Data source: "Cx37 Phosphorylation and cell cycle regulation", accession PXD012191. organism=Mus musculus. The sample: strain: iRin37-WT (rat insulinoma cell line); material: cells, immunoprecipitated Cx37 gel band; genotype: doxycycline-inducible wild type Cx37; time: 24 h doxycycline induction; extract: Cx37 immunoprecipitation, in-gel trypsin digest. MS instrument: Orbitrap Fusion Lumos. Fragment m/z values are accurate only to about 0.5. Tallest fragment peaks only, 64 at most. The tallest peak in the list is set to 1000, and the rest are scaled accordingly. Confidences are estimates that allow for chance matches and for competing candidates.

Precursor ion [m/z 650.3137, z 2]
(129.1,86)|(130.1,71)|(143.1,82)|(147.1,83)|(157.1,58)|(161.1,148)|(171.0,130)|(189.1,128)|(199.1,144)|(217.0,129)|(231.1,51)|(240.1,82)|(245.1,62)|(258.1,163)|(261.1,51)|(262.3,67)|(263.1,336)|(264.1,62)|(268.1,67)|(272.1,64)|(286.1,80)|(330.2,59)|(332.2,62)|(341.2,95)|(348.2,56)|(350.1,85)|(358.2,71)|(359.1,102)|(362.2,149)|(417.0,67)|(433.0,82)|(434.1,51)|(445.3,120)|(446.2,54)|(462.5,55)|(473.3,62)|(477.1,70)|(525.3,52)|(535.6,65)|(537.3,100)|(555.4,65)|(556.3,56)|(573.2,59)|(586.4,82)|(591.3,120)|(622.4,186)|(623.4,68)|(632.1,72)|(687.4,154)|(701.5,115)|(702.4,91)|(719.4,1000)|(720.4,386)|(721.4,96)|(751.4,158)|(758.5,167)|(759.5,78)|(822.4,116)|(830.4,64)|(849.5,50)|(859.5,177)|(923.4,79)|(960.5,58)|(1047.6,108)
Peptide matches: no confident match